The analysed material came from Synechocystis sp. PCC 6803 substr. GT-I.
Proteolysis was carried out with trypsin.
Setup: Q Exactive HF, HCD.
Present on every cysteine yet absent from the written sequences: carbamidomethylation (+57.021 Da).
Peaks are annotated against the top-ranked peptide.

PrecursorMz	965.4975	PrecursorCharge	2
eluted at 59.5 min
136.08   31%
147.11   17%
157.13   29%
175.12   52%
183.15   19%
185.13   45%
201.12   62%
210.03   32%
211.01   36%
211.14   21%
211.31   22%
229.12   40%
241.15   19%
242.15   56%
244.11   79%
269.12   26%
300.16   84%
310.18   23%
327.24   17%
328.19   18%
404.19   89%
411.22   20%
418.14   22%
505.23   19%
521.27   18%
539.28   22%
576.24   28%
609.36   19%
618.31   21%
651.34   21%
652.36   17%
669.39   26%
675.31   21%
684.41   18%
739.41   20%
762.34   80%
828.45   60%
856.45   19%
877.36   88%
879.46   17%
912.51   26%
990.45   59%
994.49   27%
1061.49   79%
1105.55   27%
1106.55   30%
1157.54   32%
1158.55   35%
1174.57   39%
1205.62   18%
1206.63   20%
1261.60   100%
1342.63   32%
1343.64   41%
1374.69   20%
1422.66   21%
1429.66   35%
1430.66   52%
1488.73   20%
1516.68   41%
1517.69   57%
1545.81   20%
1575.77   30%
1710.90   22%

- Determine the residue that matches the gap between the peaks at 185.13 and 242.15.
  It works out to 57.02, which fits glycine (G) (residue mass 57.02).

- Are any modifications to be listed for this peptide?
  Yes, namely deamidation on N12 and deamidation on N16.

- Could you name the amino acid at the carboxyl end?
  Arginine, R.

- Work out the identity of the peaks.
  - 175.12: y1 +R
- 404.19: y4 +GGD
- 576.24: y6 +GN[+0.9840]
- 675.31: y7 +V
- 762.34: y8 +S
- 877.36: y9 +N[+0.9840]
- 990.45: y10 +L
- 1061.49: y11 +A
- 1174.57: y12 +L
- 1261.60: y13 +S
- 1374.69: y14 +L
- 1488.73: y15 +N
- 1575.77: y16 +S
- 185.13: b2 +AL
- 242.15: b3 +G
- 669.39: b7
- 1157.54: y12-NH3
- 539.28: b6-NH3
- 652.36: b7-NH3
- 157.13: a2
- 201.12: LS internal
- 229.12: LN[+0.9840] internal
- 300.16: ALN[+0.9840] internal
- 1158.55: y12-NH3 13C

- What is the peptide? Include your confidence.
  - ALGLSNLSLALN[+0.9840]SVGN[+0.9840]GGDR, probability 99%